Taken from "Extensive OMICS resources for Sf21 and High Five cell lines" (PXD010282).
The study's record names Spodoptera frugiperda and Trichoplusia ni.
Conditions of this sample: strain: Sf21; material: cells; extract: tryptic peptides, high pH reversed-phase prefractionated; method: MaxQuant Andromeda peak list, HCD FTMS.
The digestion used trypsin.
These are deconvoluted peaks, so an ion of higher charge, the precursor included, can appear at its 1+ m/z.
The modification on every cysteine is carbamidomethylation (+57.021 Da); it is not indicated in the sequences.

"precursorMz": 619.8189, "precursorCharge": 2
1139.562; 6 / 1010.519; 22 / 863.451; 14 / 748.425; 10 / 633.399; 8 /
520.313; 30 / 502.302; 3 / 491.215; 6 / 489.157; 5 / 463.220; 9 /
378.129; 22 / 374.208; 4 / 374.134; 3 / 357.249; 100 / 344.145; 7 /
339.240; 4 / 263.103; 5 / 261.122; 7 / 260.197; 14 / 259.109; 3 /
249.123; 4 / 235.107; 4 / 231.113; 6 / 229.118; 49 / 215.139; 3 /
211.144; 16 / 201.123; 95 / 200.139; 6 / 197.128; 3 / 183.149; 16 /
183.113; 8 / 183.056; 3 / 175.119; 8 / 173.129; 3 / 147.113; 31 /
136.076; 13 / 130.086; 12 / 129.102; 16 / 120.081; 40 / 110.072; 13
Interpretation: VEFDDIYPLK - 0.99
Molecular formula: C59H87N11O18
Precursor mass error: +0.2 ppm
Matched intensity: 89%
Backbone bonds with an ion: 9 of 9
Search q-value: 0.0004
Precursor neutral mass: 1237.623 Da
Order not shown by the fragments: none
Peak labels:
- 147.113: y1+
- 260.197: y2+
- 357.249: y3+
- 520.313: y4+
- 633.399: y5+
- 748.425: y6+
- 863.451: y7+
- 1010.519: y8+
- 1139.562: y9+
- 229.118: b2+
- 491.215: b4+
- 129.102: y1-H2O+
- 130.086: y1-NH3+
- 339.240: y3-H2O+
- 502.302: y4-H2O+
- 201.123: a2+
- 463.220: a4+
- 183.149: internal PL-CO
- 211.144: internal PL
- 235.107: internal FD-CO
- 261.122: internal YP
- 263.103: internal FD
- 344.145: internal DDI
- 374.208: internal IYP
- 378.129: internal FDD
- 120.081: immonium F
- 136.076: immonium Y